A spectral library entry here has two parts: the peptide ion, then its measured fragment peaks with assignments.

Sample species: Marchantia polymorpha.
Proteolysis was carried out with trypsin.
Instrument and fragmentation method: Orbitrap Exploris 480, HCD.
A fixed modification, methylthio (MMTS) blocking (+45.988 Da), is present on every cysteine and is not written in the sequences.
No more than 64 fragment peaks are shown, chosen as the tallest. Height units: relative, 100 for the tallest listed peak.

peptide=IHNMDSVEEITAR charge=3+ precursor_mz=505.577
[120.081,4]
[126.055,13]
[129.102,7]
[130.086,4]
[136.076,6]
[143.118,2]
[147.113,5]
[158.092,3] = y1-NH3
[159.113,14]
[166.061,3]
[167.118,5]
[171.113,2]
[175.119,16] = y1
[183.149,17]
[187.107,5]
[195.113,5]
[197.128,3]
[208.616,4]
[211.144,8]
[215.139,3]
[229.129,3] = y2-NH3
[234.123,2]
[241.081,3]
[246.156,5] = y2
[251.150,10] = b2
[252.108,3]
[259.092,3]
[322.187,2]
[330.177,3] = y3-NH3
[347.204,18] = y3
[365.192,5] = b3
[402.867,7]
[416.225,12]
[435.217,11]
[460.287,16] = y4
[467.568,7]
[496.233,3] = b4
[525.749,2]
[544.279,2]
[545.265,2]
[546.757,4]
[555.270,24]
[558.300,2]
[585.297,4]
[589.330,17] = y5
[595.281,3]
[603.797,53]
[611.260,4] = b5
[643.813,4]
[652.323,100]
[657.356,4]
[674.308,7]
[680.280,10] = b6-H2O
[698.290,9] = b6
[700.362,8] = y6-H2O
[700.850,6]
[718.372,23] = y6
[779.344,3] = b7-H2O
[794.416,2]
[797.359,3] = b7
[803.353,7]
[926.400,3] = b8
[953.432,2]
[1109.535,3]
Assignment confidence: confident

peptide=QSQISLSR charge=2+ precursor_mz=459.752
[126.055,7]
[129.066,6]
[129.102,3]
[130.061,2]
[130.086,2]
[147.076,3]
[147.113,4]
[153.065,2]
[154.050,2]
[158.092,5] = y1-NH3
[170.092,15]
[171.076,13]
[173.128,4] = int(IS-CO)
[175.119,15] = y1
[180.076,5]
[181.061,4]
[188.102,6] = a2
[196.144,2]
[197.128,9]
[198.087,24] = b2-H2O
[199.071,9] = b2-NH3
[201.123,4] = int(IS)
[214.154,2] = int(QI-CO)
[216.097,13] = b2
[242.149,2] = int(QI)
[245.124,11] = y2-NH3
[262.150,16] = y2
[281.124,2]
[292.092,3]
[297.118,3]
[299.135,1]
[308.135,5]
[309.119,39]
[312.155,2]
[326.145,10] = b3-H2O
[327.129,21] = b3-NH3
[329.181,2] = int(SQI)
[343.203,7] = y6-H2O++
[344.156,4] = b3
[358.207,2] = y3-NH3
[372.218,2]
[375.234,15] = y3
[377.182,3]
[395.191,3]
[412.218,2]
[439.229,3] = b4-H2O
[441.742,9]
[442.237,7]
[444.256,4] = y4-H2O
[445.238,4] = y4-NH3
[450.747,52] = prec-H2O++
[462.266,100] = y4
[508.251,2]
[526.262,2] = b5-H2O
[557.338,2] = y5-H2O
[575.350,54] = y5
[639.345,1] = b6-H2O
[668.370,2]
[685.396,4] = y6-H2O
[686.382,16] = y6-NH3
[703.408,37] = y6
[772.429,5] = y7-H2O
[790.439,24] = y7
[800.423,2]
Assignment confidence: confident